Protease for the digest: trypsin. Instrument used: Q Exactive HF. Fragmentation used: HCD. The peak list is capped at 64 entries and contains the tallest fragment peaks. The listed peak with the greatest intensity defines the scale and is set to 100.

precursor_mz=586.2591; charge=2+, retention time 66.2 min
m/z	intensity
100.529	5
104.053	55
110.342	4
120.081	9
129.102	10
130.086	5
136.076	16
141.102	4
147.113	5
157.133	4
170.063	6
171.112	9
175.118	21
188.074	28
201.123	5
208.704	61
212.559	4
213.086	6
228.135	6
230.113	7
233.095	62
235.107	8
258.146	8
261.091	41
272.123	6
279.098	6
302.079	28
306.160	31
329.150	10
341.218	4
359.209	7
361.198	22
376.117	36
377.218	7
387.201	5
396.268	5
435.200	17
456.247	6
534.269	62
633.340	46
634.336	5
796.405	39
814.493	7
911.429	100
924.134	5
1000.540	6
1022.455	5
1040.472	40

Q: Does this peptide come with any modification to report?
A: No, none.

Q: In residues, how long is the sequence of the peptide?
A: Residue count: 9.

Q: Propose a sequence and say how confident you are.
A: MEDYVVEMR - 99%

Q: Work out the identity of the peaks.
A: 175.118 [y1] | 306.160 [y2] | 435.200 [y3] | 534.269 [y4] | 633.340 [y5] | 796.405 [y6] | 911.429 [y7] | 1040.472 [y8] | 261.091 [b2] | 376.117 [b3] | 1022.455 [y8-H2O] | 233.095 [a2] | 279.098 [int(DY)] | 104.053 [imm(M)] | 136.076 [imm(Y)]